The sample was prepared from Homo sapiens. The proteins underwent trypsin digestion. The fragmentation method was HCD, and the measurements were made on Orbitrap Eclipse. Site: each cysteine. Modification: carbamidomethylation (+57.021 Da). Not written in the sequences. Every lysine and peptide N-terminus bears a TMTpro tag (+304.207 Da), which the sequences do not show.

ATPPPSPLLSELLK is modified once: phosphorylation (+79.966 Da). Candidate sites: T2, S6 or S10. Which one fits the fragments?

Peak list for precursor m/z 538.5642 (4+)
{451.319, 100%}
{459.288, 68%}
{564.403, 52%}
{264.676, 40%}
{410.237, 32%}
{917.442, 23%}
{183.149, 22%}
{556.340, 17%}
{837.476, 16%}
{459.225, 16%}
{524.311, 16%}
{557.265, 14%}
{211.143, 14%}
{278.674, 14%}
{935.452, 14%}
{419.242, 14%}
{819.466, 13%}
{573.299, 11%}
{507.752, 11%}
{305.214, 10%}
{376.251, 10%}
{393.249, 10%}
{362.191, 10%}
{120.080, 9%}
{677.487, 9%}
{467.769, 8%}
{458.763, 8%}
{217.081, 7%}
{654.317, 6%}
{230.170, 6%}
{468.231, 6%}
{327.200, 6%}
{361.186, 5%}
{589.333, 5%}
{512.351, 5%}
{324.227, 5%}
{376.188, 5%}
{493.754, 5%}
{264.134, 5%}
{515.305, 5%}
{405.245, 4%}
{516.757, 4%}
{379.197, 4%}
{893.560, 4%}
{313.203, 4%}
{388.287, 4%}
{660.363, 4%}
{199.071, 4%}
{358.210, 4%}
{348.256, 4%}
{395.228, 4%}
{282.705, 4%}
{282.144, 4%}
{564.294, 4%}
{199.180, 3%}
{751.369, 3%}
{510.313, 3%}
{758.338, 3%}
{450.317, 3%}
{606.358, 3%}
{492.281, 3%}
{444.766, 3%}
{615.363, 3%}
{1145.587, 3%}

T2 accounts for b2 at 557.265, b3 at 654.317 and b4 at 751.369, which S6 cannot do. Ion evidence (b2 at 557.265, b3 at 654.317 and b6 at 935.452) fits T2, not S10. The site turns out to be T2: AT[+79.9663]PPPSPLLSELLK.

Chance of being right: 99%
Peak identities: int PL-CO at 183.149; int SE-H2O at 199.071; int PL at 211.143; int SE at 217.081; int PPS-H2O at 264.134; int PPS at 282.144; y2^2+ at 282.705; whole tag at 305.214; int PLL at 324.227; a1 at 348.256; b1 at 376.251; int PPPS at 379.197; int PSPL at 395.228; y1 at 451.319; b2-H3PO4 at 459.288; int PPSPL at 492.281; b3-H3PO4 at 556.340; b2 at 557.265; y2 at 564.403; int PPPSPL at 589.333; b3 at 654.317; y3 at 677.487; b4 at 751.369; b6-H3PO4 at 837.476; y5 at 893.560; b6-H2O at 917.442; b6 at 935.452; b8 at 1145.587